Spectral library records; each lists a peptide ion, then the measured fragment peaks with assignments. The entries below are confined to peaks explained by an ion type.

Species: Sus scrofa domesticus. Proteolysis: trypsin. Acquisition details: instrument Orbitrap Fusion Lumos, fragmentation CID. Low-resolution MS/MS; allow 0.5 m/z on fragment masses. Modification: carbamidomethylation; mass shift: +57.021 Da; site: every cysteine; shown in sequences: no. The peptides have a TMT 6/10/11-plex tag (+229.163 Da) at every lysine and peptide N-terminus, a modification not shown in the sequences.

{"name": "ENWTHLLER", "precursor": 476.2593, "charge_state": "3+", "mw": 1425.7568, "ions": [[159.07,8,"imm(W)"],[175.08,13,"y1"],[304.18,7,"y2"],[334.21,50,"y5 2+"],[384.56,11,"y6 2+"],[417.49,100,"y3"],[440.38,45,"b5-H2O 2+"],[449.20,70,"b5 2+"],[470.28,51,"precursor-H2O 3+"],[505.84,35,"b6 2+"],[530.32,87,"y4"],[531.45,18,"y4 isotope"],[534.85,20,"y8 2+"],[562.41,17,"b7 2+"],[626.87,33,"b8 2+"],[631.42,21,"a3"],[659.24,26,"b3"],[660.36,9,"b3 isotope"],[667.29,69,"y5"],[760.53,53,"b4"],[768.36,7,"y6"]]}
Chance of being right: 99%

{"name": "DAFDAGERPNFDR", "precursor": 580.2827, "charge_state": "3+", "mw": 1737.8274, "ions": [[175.12,3,"y1"],[402.64,4,"y6 2+"],[531.34,100,"y9 2+"],[546.42,5,"b8 2+"],[648.27,6,"y5"],[678.41,56,"b4"],[697.72,3,"y12 2+"],[782.90,38,"b12 2+"]]}
Chance of being right: 99%

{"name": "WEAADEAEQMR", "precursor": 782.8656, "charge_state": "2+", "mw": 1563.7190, "ions": [[416.15,27,"b1"],[434.12,18,"y3"],[545.20,38,"b2"],[616.18,15,"b3"],[634.05,41,"y5"],[763.26,100,"y6"],[802.19,76,"b5"],[878.13,20,"y7"],[931.35,29,"b6"],[949.27,20,"y8"],[1002.26,21,"b7 or y9-H2O"],[1020.34,29,"y9"],[1131.44,20,"b8"],[1149.39,23,"y10"]]}
Chance of being right: 99%